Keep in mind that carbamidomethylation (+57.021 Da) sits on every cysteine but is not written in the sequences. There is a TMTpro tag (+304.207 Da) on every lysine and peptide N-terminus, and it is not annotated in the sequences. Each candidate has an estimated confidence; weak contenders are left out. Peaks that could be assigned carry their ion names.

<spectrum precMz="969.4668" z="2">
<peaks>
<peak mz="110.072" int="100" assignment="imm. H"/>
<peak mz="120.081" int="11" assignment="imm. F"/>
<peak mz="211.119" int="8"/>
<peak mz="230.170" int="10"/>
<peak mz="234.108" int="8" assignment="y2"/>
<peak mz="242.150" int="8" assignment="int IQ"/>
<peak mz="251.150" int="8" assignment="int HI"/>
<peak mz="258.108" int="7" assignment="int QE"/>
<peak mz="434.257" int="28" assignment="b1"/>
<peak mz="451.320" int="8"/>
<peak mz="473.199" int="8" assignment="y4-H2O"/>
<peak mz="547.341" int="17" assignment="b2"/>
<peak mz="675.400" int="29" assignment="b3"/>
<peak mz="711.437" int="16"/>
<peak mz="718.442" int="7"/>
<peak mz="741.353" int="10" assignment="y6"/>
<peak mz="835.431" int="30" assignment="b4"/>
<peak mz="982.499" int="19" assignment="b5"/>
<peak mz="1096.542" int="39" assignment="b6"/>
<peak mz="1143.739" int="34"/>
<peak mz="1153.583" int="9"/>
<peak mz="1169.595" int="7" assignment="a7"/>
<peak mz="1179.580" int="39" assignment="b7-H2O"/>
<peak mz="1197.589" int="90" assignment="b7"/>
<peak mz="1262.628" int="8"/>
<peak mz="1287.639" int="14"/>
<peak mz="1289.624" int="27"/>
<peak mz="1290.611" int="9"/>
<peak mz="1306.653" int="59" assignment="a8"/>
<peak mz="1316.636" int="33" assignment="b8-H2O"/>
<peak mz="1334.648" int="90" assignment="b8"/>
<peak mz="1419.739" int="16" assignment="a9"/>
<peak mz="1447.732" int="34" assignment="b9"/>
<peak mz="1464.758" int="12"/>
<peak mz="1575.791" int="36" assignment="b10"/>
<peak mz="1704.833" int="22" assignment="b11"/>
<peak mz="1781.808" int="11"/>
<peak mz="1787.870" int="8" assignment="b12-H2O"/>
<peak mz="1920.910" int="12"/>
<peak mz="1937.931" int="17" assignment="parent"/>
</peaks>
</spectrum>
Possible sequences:
1. EIQCFNTHIQETN [very strong]
PTMs: only the fixed ones | Calculated monoisotopic mass: 1936.9274 Da | Matched intensity: 81% | Bonds covered: 11 of 12 | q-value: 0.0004 | Protein: Microtubule-associated protein (MAP4, A0A9F2WG23) | Taxon: Python bivittatus | Precursor neutral mass: 1936.919 Da

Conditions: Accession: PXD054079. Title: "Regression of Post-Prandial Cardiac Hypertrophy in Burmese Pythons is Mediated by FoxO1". The material is from Python bivittatus. Sample details: material: heart ventricle tissue; mixed: pooled feeding timepoints (TMT multiplex). Digest: trypsin. The experiment used Q Exactive HF-X as its mass spectrometer. These are deconvoluted peaks, so an ion of higher charge, the precursor included, can appear at its 1+ m/z.